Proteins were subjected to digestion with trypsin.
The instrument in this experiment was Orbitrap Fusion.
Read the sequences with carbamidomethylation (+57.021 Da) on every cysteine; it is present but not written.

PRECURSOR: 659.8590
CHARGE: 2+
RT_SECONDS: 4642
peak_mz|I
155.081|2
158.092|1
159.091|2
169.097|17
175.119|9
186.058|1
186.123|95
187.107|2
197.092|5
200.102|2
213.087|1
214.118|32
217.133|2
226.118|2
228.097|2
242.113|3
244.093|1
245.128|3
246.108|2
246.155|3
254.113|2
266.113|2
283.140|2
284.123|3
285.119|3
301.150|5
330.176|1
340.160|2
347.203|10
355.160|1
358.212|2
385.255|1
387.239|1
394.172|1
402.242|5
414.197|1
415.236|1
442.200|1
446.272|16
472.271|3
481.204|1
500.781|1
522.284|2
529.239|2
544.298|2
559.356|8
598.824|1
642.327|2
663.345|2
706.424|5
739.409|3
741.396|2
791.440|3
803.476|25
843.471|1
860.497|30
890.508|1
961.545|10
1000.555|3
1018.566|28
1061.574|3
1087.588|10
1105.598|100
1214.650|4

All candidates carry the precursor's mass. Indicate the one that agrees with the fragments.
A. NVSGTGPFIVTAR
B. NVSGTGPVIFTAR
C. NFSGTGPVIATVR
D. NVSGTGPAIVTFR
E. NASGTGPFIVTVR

A, that is, NVSGTGPFIVTAR.

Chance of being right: 0.99
Assigned peaks:
y11 1105.598
a2 186.123
b2 214.118
y8 860.497
y10 1018.566
y7 803.476
int. VS-H2O 169.097
y4 446.272
y9 961.545
y11-H2O 1087.588
y3 347.203
y1 175.119
y5 559.356
y7(2+) 402.242
b2-NH3 197.092
y6 706.424
b3 301.150
y2 246.155
int. PF 245.128
y9-H2O(2+) 472.271
y10-H2O 1000.555
b3-NH3 284.123
b3-H2O 283.140
int. PF-CO 217.133
int. SGT 246.108
int. PFI 358.212
int. SGT-H2O 228.097
y11-H2O(2+) 544.298
int. VS 187.107
int. GP 155.081
b4-H2O 340.160
y3-NH3 330.176
y8-NH3 843.471
y1-NH3 158.092
y10-H2O(2+) 500.781
int. GPFI 415.236